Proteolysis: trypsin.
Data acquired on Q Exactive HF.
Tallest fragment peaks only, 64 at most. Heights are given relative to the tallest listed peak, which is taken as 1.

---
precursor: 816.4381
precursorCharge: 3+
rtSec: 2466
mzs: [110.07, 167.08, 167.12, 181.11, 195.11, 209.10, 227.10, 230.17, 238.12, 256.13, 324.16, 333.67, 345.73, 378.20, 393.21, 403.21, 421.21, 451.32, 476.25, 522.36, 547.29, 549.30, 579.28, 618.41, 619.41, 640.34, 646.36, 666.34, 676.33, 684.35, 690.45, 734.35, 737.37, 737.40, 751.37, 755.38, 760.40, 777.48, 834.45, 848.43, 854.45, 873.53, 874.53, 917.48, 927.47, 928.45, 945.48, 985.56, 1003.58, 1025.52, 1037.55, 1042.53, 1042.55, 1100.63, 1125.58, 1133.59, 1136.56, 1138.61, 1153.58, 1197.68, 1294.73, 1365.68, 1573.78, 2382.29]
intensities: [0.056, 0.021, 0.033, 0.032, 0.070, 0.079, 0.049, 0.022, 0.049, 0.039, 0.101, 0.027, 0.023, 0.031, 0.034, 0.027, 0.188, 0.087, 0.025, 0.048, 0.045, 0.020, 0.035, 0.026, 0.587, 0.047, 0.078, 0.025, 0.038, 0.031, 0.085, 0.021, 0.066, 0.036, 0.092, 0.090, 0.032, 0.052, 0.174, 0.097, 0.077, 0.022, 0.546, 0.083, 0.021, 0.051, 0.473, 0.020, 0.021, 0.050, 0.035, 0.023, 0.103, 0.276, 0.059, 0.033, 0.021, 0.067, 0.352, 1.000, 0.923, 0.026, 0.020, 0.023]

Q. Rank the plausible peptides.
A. HAPPPPSAVNGQPPPEPSAPAK(+304.21)
Est. probability: 99%

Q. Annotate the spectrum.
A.
* 110.07 = immonium H
* 167.12 = internal-PP-CO
* 181.11 = a2
* 195.11 = internal-PP
* 209.10 = b2
* 227.10 = internal-PE
* 238.12 = internal-PSA-H2O
* 256.13 = internal-PSA
* 324.16 = internal-PPE
* 333.67 = b7-H2O^2+
* 345.73 = y4^2+
* 378.20 = b8^2+
* 403.21 = b4
* 421.21 = internal-PPPE
* 451.32 = y1
* 476.25 = internal-PPPPS
* 522.36 = y2
* 547.29 = internal-PPPPSA
* 549.30 = internal-PPPSAV
* 579.28 = internal-PPEPSA
* 619.41 = y3
* 666.34 = b7-H2O
* 684.35 = b7
* 690.45 = y4
* 737.37 = b8-H2O
* 755.38 = b8
* 777.48 = y5
* 854.45 = b9
* 874.53 = y6
* 917.48 = y16-NH3^2+
* 985.56 = y7-H2O
* 1003.58 = y7
* 1025.52 = b11
* 1100.63 = y8
* 1125.58 = a12
* 1136.56 = b12-NH3
* 1153.58 = b12
* 1197.68 = y9
* 1294.73 = y10
* 1573.78 = b16